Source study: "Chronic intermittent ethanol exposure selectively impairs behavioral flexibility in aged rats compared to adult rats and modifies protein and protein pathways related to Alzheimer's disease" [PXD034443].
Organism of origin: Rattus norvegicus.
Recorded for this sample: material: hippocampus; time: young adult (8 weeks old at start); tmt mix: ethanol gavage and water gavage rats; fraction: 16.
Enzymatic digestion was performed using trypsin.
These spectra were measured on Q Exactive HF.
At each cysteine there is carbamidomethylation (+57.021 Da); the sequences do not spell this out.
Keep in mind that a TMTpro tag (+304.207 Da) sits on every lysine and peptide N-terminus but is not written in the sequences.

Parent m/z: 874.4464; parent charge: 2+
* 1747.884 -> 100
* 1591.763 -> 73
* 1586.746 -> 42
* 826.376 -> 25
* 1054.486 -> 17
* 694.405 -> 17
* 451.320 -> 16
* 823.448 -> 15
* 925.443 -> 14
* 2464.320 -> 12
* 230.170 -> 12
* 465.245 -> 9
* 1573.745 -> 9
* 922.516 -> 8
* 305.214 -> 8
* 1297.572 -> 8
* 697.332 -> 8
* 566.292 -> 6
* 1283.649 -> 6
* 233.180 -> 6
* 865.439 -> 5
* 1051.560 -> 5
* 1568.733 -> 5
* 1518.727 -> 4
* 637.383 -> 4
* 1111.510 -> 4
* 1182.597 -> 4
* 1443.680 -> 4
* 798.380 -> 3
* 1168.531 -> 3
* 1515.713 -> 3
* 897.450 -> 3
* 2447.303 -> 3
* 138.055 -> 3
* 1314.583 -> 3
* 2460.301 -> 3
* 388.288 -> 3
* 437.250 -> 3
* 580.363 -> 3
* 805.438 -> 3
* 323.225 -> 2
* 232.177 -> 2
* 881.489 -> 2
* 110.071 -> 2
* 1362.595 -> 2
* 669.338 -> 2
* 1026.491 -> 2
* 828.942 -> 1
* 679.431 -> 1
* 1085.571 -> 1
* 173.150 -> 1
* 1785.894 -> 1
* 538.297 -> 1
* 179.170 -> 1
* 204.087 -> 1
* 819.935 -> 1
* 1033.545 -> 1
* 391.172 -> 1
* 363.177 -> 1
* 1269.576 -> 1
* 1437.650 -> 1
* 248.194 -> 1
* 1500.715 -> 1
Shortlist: {"CTMEVEGGEK": "firm, 99%"}
Calculated monoisotopic mass: 1746.8778 Da
Precursor mass error: +0.3 ppm
Intensity explained: 59%
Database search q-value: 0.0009
Cleavage: one end was not made by the enzyme
Order taken from the database: none
Identified fragments:
y1 451.320
y2 580.363
y3 637.383
y4 694.405
y5 823.448
y6 922.516
y7 1051.560
y8 1182.597
y9 1283.649
b1 465.245
b2 566.292
b3 697.332
b4 826.376
b5 925.443
b6 1054.486
b7 1111.510
b8 1168.531
b9 1297.572
y5-H2O 805.438
y7-H2O 1033.545
a1 437.250
a2 538.297
a3 669.338
a4 798.380
a5 897.450
a6 1026.491
a9 1269.576
precursor-H2O^2 865.439
precursor 1747.884
whole tag 305.214